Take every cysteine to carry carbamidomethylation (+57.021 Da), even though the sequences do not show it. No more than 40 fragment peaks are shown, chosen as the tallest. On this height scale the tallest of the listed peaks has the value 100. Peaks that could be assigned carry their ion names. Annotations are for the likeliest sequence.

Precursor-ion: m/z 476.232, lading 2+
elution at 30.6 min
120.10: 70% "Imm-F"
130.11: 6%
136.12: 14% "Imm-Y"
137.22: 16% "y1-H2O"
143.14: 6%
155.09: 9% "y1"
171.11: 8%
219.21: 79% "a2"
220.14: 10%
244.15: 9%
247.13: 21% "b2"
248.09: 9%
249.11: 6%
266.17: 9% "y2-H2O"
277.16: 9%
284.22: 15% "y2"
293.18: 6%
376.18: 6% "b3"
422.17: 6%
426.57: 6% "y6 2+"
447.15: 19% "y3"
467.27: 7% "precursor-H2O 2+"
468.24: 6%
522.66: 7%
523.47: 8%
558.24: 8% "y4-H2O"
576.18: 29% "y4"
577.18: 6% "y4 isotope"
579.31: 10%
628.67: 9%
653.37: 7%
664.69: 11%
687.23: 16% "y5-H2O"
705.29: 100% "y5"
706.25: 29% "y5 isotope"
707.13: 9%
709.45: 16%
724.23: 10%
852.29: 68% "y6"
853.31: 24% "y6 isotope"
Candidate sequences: {"VFEEYEK(+8)": "confident"}
Chemical formula: C38[13C]6H62N6[15N]2O15; Matched intensity: 77%; From protein: Annexin (ANXA8, A0A8D1VJG8); Taxon: Sus scrofa; Measured neutral mass: 950.449 Da; Order not shown by the fragments: none

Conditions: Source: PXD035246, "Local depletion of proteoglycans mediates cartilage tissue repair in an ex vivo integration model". The origin of the sample is Sus scrofa domesticus. The sample: material: articular cartilage explant; medium: SILAC DMEM with 10% dialyzed FBS, heavy arginine and lysine. Proteolytic enzyme: trypsin. These are HCD spectra acquired on Orbitrap Fusion Lumos. The fragment scans are low resolution (about ±0.5 m/z).